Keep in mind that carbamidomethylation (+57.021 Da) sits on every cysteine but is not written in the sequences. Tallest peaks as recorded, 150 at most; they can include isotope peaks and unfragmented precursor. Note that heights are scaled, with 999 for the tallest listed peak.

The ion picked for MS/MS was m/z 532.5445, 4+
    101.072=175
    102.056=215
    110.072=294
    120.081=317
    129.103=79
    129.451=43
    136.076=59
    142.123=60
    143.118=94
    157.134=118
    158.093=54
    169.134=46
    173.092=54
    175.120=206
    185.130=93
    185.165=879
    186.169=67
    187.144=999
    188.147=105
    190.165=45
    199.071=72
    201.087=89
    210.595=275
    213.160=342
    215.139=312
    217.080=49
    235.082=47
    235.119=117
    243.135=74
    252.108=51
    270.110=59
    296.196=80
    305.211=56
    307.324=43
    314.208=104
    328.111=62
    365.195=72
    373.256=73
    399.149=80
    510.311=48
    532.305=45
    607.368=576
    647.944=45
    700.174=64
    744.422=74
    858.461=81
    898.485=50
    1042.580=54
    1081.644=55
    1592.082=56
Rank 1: VITIEDTAELALNHPHVVR (very strong, 99%)
Mods: none
Chemical formula: C94H155N27O29
Explained intensity: 75%
Cleavages seen: 9 of 18
Protein: CpaF family protein (cpaF2, Q0K4T6)
Protein positions: 245-263
Species: Cupriavidus necator
Precursor neutral mass: 2126.149 Da
Order taken from the database: V1-I2, I4-L10, A11-L12
Peak annotations: 102.06 imm. E, 110.07 imm. H, 157.13 internal-LA-CO, 158.09 y1-NH3, 173.09 internal-TA, 175.12 y1, 185.13 internal-LA, 185.17 a2, 186.17 a2 iso1, 187.14 internal-IT-CO, 188.15 internal-IT-CO iso1, 199.07 internal-DT-H2O, 201.09 internal-AE, 213.16 b2, 215.14 internal-IT, 217.08 internal-DT, 235.12 internal-HP, 243.14 internal-IE, 252.11 internal-NH, 296.20 b3-H2O, 314.21 b3, 365.20 internal-LNH, 373.26 y3, 510.31 y4, 607.37 y5, 744.42 y6, 858.46 y7, 898.49 y16-H2O^2+, 1042.58 y9

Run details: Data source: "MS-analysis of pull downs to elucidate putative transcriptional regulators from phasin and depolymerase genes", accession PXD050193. This sample is of Cupriavidus necator H16 origin. enzyme=trypsin. The spectra were recorded on Q Exactive HF. Processing: isotope clusters collapsed and converted to charge 1; other peaks left as measured.